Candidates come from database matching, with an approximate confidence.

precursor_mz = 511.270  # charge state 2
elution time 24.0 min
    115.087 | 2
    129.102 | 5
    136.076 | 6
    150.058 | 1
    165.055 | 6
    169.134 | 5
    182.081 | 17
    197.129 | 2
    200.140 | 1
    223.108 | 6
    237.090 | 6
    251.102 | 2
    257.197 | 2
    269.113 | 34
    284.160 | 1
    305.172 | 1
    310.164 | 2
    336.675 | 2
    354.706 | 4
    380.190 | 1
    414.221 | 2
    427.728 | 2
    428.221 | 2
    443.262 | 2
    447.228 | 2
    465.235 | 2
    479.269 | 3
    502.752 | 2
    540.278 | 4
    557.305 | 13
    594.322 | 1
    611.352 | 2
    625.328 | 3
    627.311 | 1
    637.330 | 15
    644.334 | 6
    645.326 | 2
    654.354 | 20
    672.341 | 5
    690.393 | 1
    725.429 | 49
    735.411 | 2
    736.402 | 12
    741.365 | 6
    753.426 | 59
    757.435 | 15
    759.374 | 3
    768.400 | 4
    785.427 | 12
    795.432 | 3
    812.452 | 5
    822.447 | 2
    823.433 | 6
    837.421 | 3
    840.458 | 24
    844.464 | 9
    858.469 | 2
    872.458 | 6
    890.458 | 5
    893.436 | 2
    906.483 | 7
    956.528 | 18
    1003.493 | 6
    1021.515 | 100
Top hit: KKGENPVSY
Chance of being right: 99%
Monoisotopic mass: 1020.5240 Da
Protein match: Thioredoxin domain-containing protein 16 (TXNDC16, Q9P2K2)
Residues: 471-479
Species: Homo sapiens
Neutral mass: 1020.525 Da
Assignments: 182.081 is y1, 269.113 is y2, 465.235 is y4, 893.436 is y8, 257.197 is b2, 443.262 is b4, 557.305 is b5, 654.354 is b6, 753.426 is b7, 840.458 is b8, 251.102 is y2-H2O, 540.278 is b5-NH3, 637.330 is b6-NH3, 735.411 is b7-H2O, 736.402 is b7-NH3, 822.447 is b8-H2O, 823.433 is b8-NH3, 725.429 is a7, 502.752 is precursor-NH3 2+, 169.134 is internal PV-CO, 197.129 is internal PV, 284.160 is internal PVS, 136.076 is immonium Y
Likely interfering peptide: DRASKNISM [z=2] - 150.058 is y1, 237.090 is y2, 672.341 is b6, 785.427 is b7, 872.458 is b8, 906.483 is y8

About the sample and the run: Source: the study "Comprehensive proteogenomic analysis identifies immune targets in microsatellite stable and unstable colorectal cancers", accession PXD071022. Species sampled: Homo sapiens. The sample: material: primary tumor tissue (colon); clinical group: colorectal adenocarcinoma; extract: HLA class I peptides (W6/32 immunoprecipitation). Digestion protocol: none (no protease). Run on Orbitrap Ascend.